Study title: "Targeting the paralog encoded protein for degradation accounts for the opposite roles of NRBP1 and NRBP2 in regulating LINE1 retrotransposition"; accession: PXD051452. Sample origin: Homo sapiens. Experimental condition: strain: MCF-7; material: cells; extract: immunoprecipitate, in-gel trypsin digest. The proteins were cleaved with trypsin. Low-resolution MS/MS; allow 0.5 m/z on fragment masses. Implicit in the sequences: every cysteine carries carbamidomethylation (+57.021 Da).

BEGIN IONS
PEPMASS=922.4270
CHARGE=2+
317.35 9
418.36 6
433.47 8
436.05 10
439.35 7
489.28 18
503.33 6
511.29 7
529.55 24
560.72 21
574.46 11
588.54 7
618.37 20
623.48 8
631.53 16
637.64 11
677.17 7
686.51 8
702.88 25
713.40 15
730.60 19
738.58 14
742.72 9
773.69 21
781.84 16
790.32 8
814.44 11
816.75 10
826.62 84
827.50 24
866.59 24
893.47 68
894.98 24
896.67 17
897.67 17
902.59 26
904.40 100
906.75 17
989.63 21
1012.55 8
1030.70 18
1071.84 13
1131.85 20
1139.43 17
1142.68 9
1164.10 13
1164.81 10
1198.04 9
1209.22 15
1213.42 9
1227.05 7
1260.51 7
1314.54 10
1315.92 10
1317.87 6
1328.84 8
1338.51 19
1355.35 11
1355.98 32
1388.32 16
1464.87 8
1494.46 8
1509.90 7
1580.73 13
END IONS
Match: (+26)-EGQGEGETQEAAAATAAAR - 0.85 or other - 0.15
Modifications: an acetaldehyde adduct on the N-terminus | Calculated monoisotopic mass: 1842.8344 Da | Precursor error: +2.7 ppm | Bonds covered: 11 of 18 | Protein match: Epiplakin (EPPK1, P58107) | Taxon: Homo sapiens | Precursor neutral mass: 1842.839 Da | Residues the ladder does not order: E1-G2, Q3-E5, G6-E7, T15-A16, A17-R19
Fragment ions: y3 (317.35), y5 (489.28), y6 (560.72), y7 (631.53), y8 (702.88), b7 (713.40), y9 (773.69), b8 (814.44), y17^2+ (816.75), y10 (902.59), y11 (1030.70), b10 (1071.84), y12 (1131.85), b11 (1142.68), y14 (1317.87), b14 (1355.98), b16-H2O (1509.90)